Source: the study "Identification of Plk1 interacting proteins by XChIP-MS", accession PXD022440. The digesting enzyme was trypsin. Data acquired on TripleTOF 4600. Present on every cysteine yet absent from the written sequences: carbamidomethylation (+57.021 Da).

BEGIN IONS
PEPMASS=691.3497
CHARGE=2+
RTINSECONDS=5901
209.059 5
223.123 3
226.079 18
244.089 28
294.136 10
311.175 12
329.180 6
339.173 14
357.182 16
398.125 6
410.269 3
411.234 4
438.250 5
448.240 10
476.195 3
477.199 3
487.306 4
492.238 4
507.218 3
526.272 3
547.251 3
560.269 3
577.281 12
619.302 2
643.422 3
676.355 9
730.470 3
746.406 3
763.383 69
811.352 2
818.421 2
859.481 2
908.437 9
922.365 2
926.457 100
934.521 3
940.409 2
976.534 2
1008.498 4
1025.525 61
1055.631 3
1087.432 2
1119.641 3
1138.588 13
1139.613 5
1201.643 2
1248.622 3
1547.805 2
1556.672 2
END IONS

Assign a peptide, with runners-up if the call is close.
ENIVYSVECLR (prob. 0.99)

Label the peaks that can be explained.
226.079	b2-H2O
244.089	b2
329.180	a3
339.173	b3-H2O
357.182	b3
448.240	y3
577.281	y4
619.302	b5
676.355	y5
763.383	y6
908.437	y7-H2O
926.457	y7
1008.498	y8-NH3
1025.525	y8
1138.588	y9

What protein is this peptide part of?
Cytochrome b-c1 complex subunit 2, mitochondrial (XELAEV_18047636mg, A0A974H1R4), residues 147 to 157; it is shared, with other genes numbering 2.

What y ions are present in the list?
y3, y4, y5, y6, y7, y8 and y9.

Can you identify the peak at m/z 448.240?
mz=448.240; ion=y3; description=the last 3 residues (CLR), charge 1+